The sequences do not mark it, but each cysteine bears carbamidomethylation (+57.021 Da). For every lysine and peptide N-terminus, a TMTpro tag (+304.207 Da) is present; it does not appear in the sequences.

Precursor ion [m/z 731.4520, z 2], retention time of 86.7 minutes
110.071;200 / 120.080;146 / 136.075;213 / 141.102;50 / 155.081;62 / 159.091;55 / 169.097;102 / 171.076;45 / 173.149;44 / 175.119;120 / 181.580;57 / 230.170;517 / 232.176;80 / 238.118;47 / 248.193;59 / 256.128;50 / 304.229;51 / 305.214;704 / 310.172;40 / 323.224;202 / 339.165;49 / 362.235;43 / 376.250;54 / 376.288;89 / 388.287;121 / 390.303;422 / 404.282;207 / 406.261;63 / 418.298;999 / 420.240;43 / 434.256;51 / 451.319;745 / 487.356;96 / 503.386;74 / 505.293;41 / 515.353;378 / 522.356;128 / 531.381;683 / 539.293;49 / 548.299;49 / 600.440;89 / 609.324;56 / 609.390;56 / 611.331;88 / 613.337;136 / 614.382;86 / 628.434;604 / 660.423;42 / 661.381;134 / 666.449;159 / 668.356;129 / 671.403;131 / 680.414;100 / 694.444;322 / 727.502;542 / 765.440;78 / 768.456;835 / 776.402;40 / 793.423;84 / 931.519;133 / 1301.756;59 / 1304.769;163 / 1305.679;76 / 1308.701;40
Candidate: LLYPGYK
Match probability: 99%
PTMs: only the fixed ones
Theoretical neutral mass: 1460.8888 Da
Precursor mass error: +0.4 ppm
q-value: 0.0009
Protein: Rab3 GTPase-activating protein non-catalytic subunit (Rab3gap2, Q8BMG7)
Residues: 495-501
Protein's organism: Mus musculus
Neutral mass: 1460.889 Da
Order not fixed by the main ion series: none
Annotated peaks: imm(Y) 136.08, int PG 155.08, whole tag 305.21, a1 390.30, b1 418.30, y1 451.32, a2 503.39, b2 531.38, y2 614.38, a3 666.45, y3 671.40, b3 694.44, y4 768.46, y5 931.52

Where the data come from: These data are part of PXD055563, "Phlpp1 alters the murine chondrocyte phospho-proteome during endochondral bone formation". Sampled organism(s): Mus musculus. Recorded for this sample: material: chondrocytes; extract: total protein (unenriched); fraction: 12. The peptides come from proteins digested with trypsin. Source instrument: Orbitrap Fusion Lumos.